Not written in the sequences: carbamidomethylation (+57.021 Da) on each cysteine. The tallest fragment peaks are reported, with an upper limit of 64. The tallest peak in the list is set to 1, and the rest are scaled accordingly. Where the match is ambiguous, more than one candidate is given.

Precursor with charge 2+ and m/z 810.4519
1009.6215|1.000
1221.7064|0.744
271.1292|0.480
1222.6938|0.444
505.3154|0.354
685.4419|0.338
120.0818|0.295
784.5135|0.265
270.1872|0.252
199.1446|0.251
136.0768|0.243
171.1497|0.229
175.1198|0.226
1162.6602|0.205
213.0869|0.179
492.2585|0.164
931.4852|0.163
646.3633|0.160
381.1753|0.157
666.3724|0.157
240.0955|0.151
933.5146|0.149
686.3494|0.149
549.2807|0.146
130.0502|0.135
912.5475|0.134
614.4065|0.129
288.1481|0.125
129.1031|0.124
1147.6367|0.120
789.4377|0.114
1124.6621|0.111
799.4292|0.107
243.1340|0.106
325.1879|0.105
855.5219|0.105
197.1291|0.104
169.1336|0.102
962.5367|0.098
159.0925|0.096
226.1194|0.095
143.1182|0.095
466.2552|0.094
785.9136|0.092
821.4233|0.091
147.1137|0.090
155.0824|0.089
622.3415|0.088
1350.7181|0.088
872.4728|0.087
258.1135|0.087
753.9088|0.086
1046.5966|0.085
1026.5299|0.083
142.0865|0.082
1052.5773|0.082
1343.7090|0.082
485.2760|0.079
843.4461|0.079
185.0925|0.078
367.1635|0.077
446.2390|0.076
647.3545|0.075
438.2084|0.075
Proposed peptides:
  [Formyl]-LEQPDPGAVAAAAILR, fair
Precursor neutral mass: 1618.889 Da
Fragment annotation: b(1)+ at 142.0865; y(1)+ at 175.1198; internal PGA at 226.1194; a(2)+ at 243.1340; b(2)+ at 271.1292; internal PGAV at 325.1879; internal PDPG at 367.1635; b(3)-H2O+ at 381.1753; y(11)++ at 505.3154; y(6)+ at 614.4065; y(14)-H2O++ at 666.3724; y(7)+ at 685.4419; y(8)+ at 784.5135; y(10)+ at 912.5475; y(11)+ at 1009.6215; y(12)+ at 1124.6621; y(13)+ at 1221.7064

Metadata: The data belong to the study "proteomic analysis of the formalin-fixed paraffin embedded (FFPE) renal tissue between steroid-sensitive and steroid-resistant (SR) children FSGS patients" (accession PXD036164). Species of origin: Homo sapiens. Sample details: material: kidney biopsy, formalin-fixed paraffin-embedded; clinical group: focal segmental glomerulosclerosis (children). The protease used was trypsin. The mass spectrometer used was Q Exactive HF, with HCD as the fragmentation method.